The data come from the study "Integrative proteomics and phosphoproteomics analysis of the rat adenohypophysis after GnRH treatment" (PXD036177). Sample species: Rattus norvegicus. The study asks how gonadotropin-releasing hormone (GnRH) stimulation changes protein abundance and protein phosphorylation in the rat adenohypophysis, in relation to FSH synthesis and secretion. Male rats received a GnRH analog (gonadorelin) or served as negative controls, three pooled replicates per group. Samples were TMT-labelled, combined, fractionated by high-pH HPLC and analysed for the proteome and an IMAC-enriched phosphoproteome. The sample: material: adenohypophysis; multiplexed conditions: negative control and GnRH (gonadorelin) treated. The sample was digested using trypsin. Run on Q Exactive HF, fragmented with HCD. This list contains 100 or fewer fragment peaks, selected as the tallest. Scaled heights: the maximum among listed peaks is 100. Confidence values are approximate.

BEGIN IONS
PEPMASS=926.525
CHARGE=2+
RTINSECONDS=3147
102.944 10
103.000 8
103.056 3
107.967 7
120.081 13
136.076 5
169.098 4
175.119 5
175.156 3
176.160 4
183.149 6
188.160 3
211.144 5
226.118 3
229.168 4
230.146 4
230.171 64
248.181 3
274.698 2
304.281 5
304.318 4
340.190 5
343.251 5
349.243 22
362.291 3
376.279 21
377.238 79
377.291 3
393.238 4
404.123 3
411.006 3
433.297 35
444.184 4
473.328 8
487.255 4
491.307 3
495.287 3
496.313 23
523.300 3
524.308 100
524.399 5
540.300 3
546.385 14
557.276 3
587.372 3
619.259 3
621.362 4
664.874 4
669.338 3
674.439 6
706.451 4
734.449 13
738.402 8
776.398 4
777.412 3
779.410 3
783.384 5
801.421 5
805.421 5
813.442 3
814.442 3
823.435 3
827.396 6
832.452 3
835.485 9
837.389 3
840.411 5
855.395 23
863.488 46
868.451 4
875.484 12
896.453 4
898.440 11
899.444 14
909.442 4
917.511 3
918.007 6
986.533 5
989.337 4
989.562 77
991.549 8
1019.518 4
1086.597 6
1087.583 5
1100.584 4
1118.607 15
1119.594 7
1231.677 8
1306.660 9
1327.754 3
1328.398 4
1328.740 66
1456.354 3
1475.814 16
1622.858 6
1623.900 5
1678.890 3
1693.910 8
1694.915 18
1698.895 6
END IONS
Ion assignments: Imm-F 120.08, internal-PL-CO 183.15, internal-PL 211.14, whole tag 230.17, internal-PLE 340.19, a1 349.24, y1 376.28, b1 377.24, y2 433.30, internal-FPLE 487.26, y6 2+ 495.29, a2 496.31, b2 524.31, y3 546.39, internal-PW[Dioxidation]QI 557.28, b3 621.36, y9 2+ 664.87, y4 674.44, a4 706.45, b4 734.45, y10 2+ 738.40, b5 863.49, y5-NH3 875.48, precursor-H2O 2+ 917.51, precursor-NH3 2+ 918.01, y6 989.56, y7-H2O 1100.58, y7 1118.61, y8 1231.68, b8 1306.66, y9 1328.74, y10 1475.81
Candidate peptides:
1. [TMT6plex]-FFPLEPW[Dioxidation]QIGK[TMT6plex] - highly likely, 90%
Modified residues: a TMT 6/10/11-plex tag on the N-terminus, dioxidation on W7 and a TMT 6/10/11-plex tag on K11
Molecular formula: C85[13C]8H136N16[15N]2O21
Theoretical neutral mass: 1851.0337 Da
Intensity explained: 67%
Cleavages seen: 9 of 10
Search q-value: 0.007
Taxon: Rattus norvegicus
Precursor neutral mass: 1851.035 Da
Residues the ladder does not order: P6-W7